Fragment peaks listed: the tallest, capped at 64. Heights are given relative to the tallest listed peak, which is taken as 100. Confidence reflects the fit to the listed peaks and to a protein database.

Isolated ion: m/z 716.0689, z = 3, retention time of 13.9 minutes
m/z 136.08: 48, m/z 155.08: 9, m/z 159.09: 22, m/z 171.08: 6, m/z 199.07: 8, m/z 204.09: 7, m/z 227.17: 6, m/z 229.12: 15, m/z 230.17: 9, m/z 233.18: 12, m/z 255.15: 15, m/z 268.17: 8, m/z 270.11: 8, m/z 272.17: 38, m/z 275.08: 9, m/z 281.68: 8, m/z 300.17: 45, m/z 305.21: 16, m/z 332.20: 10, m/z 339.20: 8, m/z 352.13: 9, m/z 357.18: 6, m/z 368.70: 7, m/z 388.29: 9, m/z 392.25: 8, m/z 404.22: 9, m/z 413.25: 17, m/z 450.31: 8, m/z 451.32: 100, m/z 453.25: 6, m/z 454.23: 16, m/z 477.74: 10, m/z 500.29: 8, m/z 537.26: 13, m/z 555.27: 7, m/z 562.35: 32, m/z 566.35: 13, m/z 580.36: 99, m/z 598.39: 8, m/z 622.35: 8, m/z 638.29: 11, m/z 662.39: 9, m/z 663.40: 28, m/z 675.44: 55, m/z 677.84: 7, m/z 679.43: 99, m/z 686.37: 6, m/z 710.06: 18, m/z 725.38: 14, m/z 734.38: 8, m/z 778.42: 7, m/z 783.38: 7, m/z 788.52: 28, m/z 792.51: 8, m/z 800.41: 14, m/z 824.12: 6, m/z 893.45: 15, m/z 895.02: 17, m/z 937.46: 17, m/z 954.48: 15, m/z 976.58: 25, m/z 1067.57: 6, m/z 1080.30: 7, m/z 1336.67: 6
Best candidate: WLLLC(cam)NPGLADTIVEK(tmtpro)
How sure: 99%
Mods: carbamidomethylation on C5 and a TMTpro tag on K16
Molecular formula: C92[13C]7H161N21[15N]2O27S
Mass error: +0.9 ppm
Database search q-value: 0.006
Organism: Homo sapiens
Annotated peaks: 451.32 -> y1, 580.36 -> y2, 679.43 -> y3, 792.51 -> y4, 300.17 -> b2, 413.25 -> b3, 686.37 -> b5, 800.41 -> b6, 954.48 -> b8, 1067.57 -> b9, 562.35 -> y2-18, 281.68 -> y2-18(2+), 783.38 -> b6-17, 937.46 -> b8-17, 1336.67 -> b12-18, 272.17 -> a2, 710.06 -> precursor-18(3+), 155.08 -> int. PG, 227.17 -> int. LL, 229.12 -> int. VE, 268.17 -> int. PGL, 275.08 -> int. C(cam)N, 339.20 -> int. PGLA, 357.18 -> int. GLAD, 454.23 -> int. PGLAD, 500.29 -> int. LLLC(cam), 555.27 -> int. PGLADT, 159.09 -> W immonium, 305.21 -> cleaved tag

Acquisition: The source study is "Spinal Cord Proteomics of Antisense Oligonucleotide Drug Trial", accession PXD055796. Biological source: Homo sapiens. The sample: run type: fraction series; material: spinal cord tissue; extract: high-pH reversed-phase peptide fraction; fraction: 06. Proteins were digested with trypsin. MS/MS on Orbitrap Astral, fragmentation by HCD.